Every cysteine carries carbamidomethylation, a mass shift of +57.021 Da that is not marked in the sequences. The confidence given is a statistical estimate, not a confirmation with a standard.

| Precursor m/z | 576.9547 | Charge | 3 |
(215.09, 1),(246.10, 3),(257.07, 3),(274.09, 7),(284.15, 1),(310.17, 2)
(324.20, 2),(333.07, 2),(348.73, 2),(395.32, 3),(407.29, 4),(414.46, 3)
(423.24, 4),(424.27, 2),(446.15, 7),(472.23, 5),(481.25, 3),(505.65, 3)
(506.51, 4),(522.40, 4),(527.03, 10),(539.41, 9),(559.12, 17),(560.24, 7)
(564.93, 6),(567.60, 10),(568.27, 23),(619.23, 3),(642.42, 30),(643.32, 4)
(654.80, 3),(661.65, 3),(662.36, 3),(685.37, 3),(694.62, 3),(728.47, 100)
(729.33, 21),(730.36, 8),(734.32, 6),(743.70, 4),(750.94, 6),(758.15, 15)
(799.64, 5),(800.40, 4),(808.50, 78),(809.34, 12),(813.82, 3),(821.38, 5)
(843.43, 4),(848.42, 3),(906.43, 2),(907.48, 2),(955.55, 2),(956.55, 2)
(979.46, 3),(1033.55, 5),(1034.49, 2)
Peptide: ICGDIHGQYYDLLR(+6)
Est. probability: 99%
Mass error: +1.5 ppm | Share of listed intensity explained: 57% | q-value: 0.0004 | Precursor neutral mass: 1727.842 Da | Residues whose order the peaks leave open: G3-D4, G7-Q8, L12-R14
Annotation:
a2	246.10
b2	274.09
b6++	348.73
y3	407.29
b4	446.15
y4	522.40
y13+++	539.41
b5	559.12
b5 iso1	560.24
y10++	642.42
y5	685.37
y12++	728.47
y13++	808.50
y6	848.42
y8	1033.55
y8 iso1	1034.49

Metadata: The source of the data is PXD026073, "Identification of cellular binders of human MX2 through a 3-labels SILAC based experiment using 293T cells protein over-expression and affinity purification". Source organism: Homo sapiens. The sample: strain: 293T; material: cell lysate; extract: streptavidin affinity purification. Cleavage enzyme: trypsin. Analysis was carried out on LTQ Orbitrap Velos. Fragment masses are of low resolution, good to about 0.5 m/z.